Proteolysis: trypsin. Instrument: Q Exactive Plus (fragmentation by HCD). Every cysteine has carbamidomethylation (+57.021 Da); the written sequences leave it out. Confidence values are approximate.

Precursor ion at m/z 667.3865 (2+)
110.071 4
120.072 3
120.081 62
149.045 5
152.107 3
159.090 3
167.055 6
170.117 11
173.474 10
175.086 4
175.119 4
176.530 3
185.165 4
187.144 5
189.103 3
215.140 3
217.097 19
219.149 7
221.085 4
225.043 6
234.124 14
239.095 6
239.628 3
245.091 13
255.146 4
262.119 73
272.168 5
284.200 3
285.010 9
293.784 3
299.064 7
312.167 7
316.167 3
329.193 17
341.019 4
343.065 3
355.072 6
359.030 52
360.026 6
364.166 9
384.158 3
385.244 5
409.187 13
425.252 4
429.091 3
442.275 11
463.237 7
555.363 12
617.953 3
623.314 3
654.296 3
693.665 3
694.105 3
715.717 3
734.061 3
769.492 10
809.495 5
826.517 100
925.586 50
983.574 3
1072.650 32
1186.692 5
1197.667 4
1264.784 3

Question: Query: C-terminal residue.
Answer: Residue: arginine (R).

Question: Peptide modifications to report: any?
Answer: Yes. Modification(s): hydroxyisobutyrylation on K6.

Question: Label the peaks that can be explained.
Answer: y7 826.517, b2 262.119, imm(F) 120.081, y8 925.586, y9 1072.650, y3 329.193, a2 234.124, b2-NH3 245.091, b3 409.187, y5 555.363, y4 442.275, y6 769.492, y3-NH3 312.167, y7-NH3 809.495, y6 2+ 385.244, y10 1186.692, y2 272.168, y1 175.119, y2-NH3 255.146, y4-NH3 425.252

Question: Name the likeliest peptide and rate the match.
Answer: FNFVGK[hydroxyisobutyryl]LLGPR
Confidence: fairly confident
Also possible: -

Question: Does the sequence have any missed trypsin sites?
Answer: Count: 0.

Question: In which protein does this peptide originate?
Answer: KH domain-containing, RNA-binding, signal transduction-associated protein 2 (Khdrbs2, Q9WU01), residues 74 to 84 (not unique: other genes encoding it, 1).

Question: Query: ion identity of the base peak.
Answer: m/z 826.517 is y7: the last 7 residues (GKLLGPR), charge 1+.

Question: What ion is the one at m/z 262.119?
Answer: For m/z 262.119, the assignment is b2: the first 2 residues (FN), charge 1+.